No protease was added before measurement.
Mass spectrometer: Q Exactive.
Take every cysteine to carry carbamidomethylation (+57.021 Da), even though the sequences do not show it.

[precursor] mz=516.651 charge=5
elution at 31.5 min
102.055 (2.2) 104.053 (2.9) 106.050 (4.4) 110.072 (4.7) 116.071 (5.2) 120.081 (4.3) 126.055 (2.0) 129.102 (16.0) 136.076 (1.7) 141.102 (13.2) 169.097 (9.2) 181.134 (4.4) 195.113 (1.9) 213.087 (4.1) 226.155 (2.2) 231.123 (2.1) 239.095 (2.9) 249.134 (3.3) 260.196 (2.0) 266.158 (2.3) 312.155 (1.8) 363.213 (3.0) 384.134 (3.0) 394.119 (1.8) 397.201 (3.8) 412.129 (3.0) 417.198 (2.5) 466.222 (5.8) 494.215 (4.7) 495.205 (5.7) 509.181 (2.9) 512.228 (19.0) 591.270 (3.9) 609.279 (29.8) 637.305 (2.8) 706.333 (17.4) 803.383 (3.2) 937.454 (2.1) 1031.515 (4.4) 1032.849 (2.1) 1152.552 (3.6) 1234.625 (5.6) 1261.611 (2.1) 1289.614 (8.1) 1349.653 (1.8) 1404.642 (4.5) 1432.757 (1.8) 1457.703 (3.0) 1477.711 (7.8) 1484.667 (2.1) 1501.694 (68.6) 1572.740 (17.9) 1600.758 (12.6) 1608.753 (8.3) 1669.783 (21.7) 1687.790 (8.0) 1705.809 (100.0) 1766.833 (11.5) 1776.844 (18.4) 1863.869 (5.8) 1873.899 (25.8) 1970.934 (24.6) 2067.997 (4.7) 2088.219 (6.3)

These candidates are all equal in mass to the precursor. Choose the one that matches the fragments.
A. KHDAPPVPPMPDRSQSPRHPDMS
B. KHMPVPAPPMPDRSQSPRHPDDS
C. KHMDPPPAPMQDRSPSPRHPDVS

Best fit: C

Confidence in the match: almost certain
Peak annotations:
ion	m/z
y1 +S	106.050
y4 +PDV	417.198
y11	1234.625
y12 +D	1349.653
y13 +Q	1477.711
y14 +M	1608.753
y15 +P	1705.809
y16 +A	1776.844
y17 +P	1873.899
y17(2+)	937.454
y18 +P	1970.934
y19 +P	2067.997
b2 +KH	266.158
b3 +M	397.201
b4 +D	512.228
b5 +P	609.279
b6 +P	706.333
b7 +P	803.383
b13	1501.694
y15-H2O	1687.790
b2-NH3	249.134
b4-H2O	494.215
b4-NH3	495.205
b5-H2O	591.270
b13-NH3	1484.667
internal PA-CO	141.102
internal PA	169.097
internal PP	195.113
internal DP	213.087
internal PDV	312.155
internal HMD	384.134
immonium M	104.053
immonium H	110.072